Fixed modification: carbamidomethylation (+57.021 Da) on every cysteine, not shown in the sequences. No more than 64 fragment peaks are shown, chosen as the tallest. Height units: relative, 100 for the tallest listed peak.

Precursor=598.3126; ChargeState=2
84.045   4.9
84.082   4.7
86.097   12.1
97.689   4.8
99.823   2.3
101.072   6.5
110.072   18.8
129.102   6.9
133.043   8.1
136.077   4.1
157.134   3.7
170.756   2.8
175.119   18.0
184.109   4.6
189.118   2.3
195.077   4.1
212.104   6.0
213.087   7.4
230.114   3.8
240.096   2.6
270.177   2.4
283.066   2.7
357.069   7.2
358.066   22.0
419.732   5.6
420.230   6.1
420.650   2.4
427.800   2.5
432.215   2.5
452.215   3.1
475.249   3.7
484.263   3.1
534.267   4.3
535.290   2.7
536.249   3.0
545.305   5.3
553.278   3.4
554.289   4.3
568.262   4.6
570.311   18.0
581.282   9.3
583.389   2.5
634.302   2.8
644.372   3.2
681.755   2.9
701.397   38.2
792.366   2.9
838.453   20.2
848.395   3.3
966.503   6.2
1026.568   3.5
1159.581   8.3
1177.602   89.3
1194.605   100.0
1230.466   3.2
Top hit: QTQHGVIQER
Estimated confidence: moderate
Next best: QTQHGVLQER - very weak
Assignments (best match): 175.119 [y1+] | 545.305 [y4+] | 644.372 [y5+] | 701.397 [y6+] | 838.453 [y7+] | 419.732 [y7++] | 966.503 [y8+] | 230.114 [b2+] | 475.249 [y8-NH3++] | 212.104 [b2-H2O+] | 213.087 [b2-NH3+] | 634.302 [b6-NH3+] | 101.072 [a1+] | 84.045 [immonium E-H2O] | 86.097 [immonium L/I] | 110.072 [immonium H]

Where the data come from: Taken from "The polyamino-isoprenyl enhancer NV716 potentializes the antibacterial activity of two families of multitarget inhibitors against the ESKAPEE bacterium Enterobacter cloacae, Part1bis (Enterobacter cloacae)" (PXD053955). The biological source of the sample is Enterobacter cloacae. Sample conditions: strain: ATCC 23355; material: cell lysate; extract: streptavidin enrichment of click-labelled proteins. Proteolysis was carried out with trypsin. Instrument: Q Exactive Plus. Processing: isotope clusters collapsed and converted to charge 1; other peaks left as measured.